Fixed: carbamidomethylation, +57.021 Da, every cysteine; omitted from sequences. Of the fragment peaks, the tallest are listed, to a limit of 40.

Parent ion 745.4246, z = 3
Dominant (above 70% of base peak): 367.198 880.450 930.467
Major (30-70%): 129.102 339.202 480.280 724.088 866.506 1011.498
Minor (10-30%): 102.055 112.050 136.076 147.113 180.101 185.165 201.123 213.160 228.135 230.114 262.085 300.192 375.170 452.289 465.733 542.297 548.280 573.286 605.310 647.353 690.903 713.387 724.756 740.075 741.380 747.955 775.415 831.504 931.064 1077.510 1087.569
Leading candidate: M[Oxidation]NIKPLADRVLILPAPAEEK
Assignment confidence: 0.90
PTMs: oxidation on M1
Formula: C100H172N26O29S
Monoisotopic mass: 2233.2504 Da
Precursor mass error: +0.7 ppm
Matched intensity: 27%
Neutral mass: 2233.252 Da
Stretches of unproven order: M1-N2, P5-I12, P14-A15, P16-E19
Fragment assignments: 147.113 is y1 | 573.286 is y5 | 741.380 is y7 | 866.506 is y16^2 | 262.085 is b2 | 375.170 is b3 | 690.903 is b12^2 | 831.504 is b15^2 | 129.102 is y1-H2O | 724.088 is prec-CH4SO^3 | 102.055 is Imm-E

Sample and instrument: The peptides result from digestion with trypsin. MS/MS on Orbitrap Exploris 480, fragmentation by HCD.